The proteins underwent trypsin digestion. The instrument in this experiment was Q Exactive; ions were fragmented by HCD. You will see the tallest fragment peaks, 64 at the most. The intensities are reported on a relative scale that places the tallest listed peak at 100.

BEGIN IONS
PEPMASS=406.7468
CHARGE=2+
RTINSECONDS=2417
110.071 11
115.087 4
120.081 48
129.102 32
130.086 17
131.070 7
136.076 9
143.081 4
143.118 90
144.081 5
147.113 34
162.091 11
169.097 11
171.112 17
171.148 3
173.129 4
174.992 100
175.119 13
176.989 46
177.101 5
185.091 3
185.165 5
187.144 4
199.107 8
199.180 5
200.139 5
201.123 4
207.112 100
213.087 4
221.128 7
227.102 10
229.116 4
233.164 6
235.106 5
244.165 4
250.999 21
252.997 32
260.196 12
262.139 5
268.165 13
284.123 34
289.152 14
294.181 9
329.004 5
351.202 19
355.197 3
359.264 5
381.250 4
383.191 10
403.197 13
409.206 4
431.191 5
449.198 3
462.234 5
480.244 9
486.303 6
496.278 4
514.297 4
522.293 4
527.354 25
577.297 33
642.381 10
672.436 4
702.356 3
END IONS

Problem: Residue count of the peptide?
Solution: Peptide length = 8 residues.

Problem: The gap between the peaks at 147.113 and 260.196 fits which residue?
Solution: Observed 113.083, residue mass 113.084, matched to leucine or isoleucine (L/I).

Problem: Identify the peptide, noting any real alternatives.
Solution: GIDPAVLK
Posterior probability: 99%

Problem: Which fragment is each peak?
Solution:
147.113  y(1) +K
260.196  y(2) +L
359.264  y(3) +V
527.354  y(5) +PA
642.381  y(6) +D
171.112  b(2) +GI
383.191  b(4) +DP
129.102  y(1)-18
130.086  y(1)-17
143.118  a(2)
355.197  a(4)
268.165  int. PAV
284.123  int. DPA
381.250  int. PAVL

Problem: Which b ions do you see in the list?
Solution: b2 and b4.

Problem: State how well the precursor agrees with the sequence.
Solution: The error is -1.6 ppm, given a calculated m/z of 406.7475.